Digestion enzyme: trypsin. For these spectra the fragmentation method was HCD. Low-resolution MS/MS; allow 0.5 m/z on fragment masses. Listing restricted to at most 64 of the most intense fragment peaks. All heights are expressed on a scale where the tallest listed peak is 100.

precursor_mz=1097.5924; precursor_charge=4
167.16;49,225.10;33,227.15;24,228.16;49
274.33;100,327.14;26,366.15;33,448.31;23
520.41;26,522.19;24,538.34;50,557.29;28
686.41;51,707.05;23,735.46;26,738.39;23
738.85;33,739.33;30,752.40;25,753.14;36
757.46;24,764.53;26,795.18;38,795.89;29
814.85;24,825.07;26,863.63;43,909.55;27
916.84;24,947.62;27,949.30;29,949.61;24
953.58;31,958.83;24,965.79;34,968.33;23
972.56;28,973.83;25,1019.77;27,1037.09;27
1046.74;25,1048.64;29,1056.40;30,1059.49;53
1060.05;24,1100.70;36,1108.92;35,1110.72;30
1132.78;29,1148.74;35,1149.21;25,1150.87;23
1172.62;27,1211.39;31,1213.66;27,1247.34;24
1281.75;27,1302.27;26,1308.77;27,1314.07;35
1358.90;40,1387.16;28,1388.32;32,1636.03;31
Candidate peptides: {"LLSHSLLVTLAC[Carbamidomethyl]H[Carbamidomethyl]LPNDFTPAVHASLDKFLANVSTVLTSK": "speculative", "LLSHSLLVTLAC[Carbamidomethyl]HLPNDFTPAVH[Carbamidomethyl]ASLDKFLANVSTVLTSK": "speculative"}
Neutral mass: 4386.340 Da
Fragment ions under the best match:
227.15	b2
274.33	y5^2+
448.31	y4
520.41	b5-H2O
538.34	b5
735.46	y7
752.40	b13^2+
764.53	b7
863.63	b8
1019.77	y10
1037.09	b28^3+
1132.78	y11
1148.74	b11
1308.77	b12
1314.07	b36^3+
1358.90	y37^3+
1387.16	y26^2+
1636.03	y15